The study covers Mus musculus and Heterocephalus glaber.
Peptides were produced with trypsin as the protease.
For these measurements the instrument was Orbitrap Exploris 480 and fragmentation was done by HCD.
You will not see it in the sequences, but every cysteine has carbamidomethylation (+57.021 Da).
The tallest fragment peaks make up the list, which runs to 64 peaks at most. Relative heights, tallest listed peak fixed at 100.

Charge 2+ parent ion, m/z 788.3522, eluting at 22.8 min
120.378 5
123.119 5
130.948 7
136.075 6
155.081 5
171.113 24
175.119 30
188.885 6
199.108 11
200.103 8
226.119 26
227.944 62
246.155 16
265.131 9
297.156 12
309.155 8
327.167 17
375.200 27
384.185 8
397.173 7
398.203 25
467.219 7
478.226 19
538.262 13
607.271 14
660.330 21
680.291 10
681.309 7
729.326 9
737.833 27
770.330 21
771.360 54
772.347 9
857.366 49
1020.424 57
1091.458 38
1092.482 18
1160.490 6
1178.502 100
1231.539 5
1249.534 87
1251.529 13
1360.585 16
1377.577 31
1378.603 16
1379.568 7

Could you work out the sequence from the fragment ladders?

The precursor appears at m/z 788.3522 with charge 2+; its neutral mass is 1574.690 Da.

Beginning at water plus a proton (19.018), read the y ions from the C-terminus:
y1 175.119: +156.101 = R
y? 478.226: +303.107 = an unresolved gap
y? 607.271: +129.045 = E
y? 770.330: +163.059 = Y
y? 857.366: +87.036 = S
y? 1020.424: +163.058 = Y
y? 1091.458: +71.034 = A
y? 1178.502: +87.044 = S
y? 1249.534: +71.032 = A
y? 1377.577: +128.043 = Q
The whole peptide (MH+) lies 198.12 above the last y ion, matching a gap, perhaps P + T, or V + V

b series, reading in from the N-terminus, initial value a proton (1.007):
b2 199.108: +198.101 = a gap, perhaps P + T
b3 327.167: +128.059 = Q
b4 398.203: +71.036 = A

Combined: [198.101 Da]QASAYSYE[303.107 Da]R. These steps give only the mass of each gap.

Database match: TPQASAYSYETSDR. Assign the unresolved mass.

198.101: TP, 198.100 by calculation
303.107: TSD, 303.107 by calculation
The peptide's calculated mass is 1574.685 Da.

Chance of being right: 0.99
Explained peaks: {"y10": 1178.50, "y11": 1249.53, "y8": 1020.42, "y7": 857.37, "y9": 1091.46, "y12": 1377.58, "y1": 175.12, "y13^2+": 737.83, "internal-PQ": 226.12, "b4": 398.20, "a2": 171.11, "y6": 770.33, "y4": 478.23, "b3": 327.17, "y12-NH3": 1360.59, "y5": 607.27, "b6-H2O": 538.26, "internal-PQA": 297.16, "b2": 199.11, "y12-H2O^2+": 680.29, "y13-NH3^2+": 729.33, "internal-PQAS": 384.19, "b3-H2O": 309.16, "internal-QA": 200.10, "b5-H2O": 467.22, "Imm-Y": 136.08, "y10-H2O": 1160.49, "y11-H2O": 1231.54}